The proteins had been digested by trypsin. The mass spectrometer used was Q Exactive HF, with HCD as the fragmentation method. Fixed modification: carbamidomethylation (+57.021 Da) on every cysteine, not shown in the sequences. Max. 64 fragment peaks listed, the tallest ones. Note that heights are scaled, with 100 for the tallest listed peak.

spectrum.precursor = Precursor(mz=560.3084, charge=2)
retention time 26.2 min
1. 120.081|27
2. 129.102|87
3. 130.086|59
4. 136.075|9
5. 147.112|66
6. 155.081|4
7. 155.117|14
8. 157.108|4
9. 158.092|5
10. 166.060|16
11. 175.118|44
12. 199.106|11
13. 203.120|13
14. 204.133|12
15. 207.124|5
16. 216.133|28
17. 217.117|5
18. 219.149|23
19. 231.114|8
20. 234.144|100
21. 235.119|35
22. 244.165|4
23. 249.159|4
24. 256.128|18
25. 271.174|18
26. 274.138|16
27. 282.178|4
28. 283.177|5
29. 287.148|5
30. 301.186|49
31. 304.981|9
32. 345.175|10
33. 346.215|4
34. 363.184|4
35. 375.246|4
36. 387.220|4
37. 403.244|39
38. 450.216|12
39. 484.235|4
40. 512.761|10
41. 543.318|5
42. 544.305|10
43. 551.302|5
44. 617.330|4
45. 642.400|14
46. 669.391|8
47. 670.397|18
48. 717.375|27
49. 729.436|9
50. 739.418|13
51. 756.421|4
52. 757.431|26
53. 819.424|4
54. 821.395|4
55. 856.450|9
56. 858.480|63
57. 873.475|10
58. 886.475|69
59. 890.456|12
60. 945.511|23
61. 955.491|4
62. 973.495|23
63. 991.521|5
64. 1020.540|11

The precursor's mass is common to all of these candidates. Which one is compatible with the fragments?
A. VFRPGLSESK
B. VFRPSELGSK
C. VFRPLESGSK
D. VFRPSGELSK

Candidate A. The matched b and y ions number 12 for A, 8 for B, 8 for C and 8 for D.

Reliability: high, 99%
Peak identities:
120.081	immonium F
129.102	y1-H2O+
130.086	y1-NH3+
147.112	y1+
155.081	int(PG)
216.133	y2-H2O+
217.117	y2-NH3+
219.149	a2+
234.144	y2+
345.175	y3-H2O+
363.184	y3+
375.246	a3+
403.244	b3+
450.216	y4+
484.235	int(PGLSE)
551.302	precursor-H2O++
642.400	a6+
670.397	b6+
717.375	y7+
729.436	a7+
739.418	b7-H2O+
757.431	b7+
856.450	y8-NH3+
858.480	a8+
873.475	y8+
886.475	b8+
945.511	a9+
955.491	b9-H2O+
973.495	b9+
1020.540	y9+